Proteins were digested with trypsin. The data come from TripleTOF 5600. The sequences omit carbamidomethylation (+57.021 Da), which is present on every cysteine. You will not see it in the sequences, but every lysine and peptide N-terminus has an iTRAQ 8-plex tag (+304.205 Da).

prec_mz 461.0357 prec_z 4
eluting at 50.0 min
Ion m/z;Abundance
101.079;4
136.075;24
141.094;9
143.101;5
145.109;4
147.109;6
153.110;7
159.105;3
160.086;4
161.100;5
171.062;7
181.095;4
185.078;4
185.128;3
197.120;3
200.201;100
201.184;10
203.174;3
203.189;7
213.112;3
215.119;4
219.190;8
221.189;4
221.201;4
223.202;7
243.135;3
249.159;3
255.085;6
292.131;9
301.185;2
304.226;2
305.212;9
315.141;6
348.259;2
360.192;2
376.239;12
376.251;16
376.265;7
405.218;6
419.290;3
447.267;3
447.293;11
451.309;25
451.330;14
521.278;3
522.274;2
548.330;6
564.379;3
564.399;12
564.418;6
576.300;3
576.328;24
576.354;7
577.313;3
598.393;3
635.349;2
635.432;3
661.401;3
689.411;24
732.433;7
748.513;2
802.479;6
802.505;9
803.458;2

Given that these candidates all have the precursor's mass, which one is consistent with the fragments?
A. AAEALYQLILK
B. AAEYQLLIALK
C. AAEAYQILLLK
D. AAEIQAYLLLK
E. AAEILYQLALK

E
Tally of matched b and y ions: 5 for A, 7 for B, 5 for C, 6 for D and 9 for E.

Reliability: confident
Peaks accounted for: [(136.075, "immonium Y"), (305.212, "whole tag"), (348.259, "a1"), (376.251, "b1"), (419.290, "a2"), (447.293, "b2"), (451.309, "y1"), (548.330, "a3"), (564.399, "y2"), (576.328, "b3"), (635.432, "y3"), (689.411, "b4"), (748.513, "y4"), (802.505, "b5")]